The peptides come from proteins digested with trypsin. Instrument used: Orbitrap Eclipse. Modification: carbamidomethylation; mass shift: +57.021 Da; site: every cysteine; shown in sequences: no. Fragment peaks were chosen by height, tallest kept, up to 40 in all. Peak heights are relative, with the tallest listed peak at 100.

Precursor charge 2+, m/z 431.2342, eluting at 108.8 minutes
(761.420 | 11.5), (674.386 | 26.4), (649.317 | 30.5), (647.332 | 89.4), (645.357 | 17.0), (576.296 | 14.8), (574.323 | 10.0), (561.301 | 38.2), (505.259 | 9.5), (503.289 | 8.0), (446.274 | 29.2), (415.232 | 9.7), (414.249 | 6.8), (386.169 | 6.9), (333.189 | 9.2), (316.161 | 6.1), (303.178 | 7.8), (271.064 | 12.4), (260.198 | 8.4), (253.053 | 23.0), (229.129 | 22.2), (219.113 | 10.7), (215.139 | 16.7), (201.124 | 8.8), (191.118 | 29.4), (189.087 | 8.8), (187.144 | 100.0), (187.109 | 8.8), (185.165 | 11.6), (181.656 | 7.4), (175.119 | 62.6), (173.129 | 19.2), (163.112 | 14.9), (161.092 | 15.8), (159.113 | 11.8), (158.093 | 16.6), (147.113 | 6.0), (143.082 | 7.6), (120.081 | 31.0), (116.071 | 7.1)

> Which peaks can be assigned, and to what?
175.12 y1, 505.26 y4, 576.30 y5, 647.33 y6, 215.14 b2, 158.09 y1-NH3, 187.14 a2

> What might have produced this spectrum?
TIAACGLR 99%
Probably co-isolated: TSLDLTGR, 2+, precursor 431.74. Ions: 189.09 b2, 333.19 y3, 446.27 y4, 561.30 y5, 674.39 y6, 761.42 y7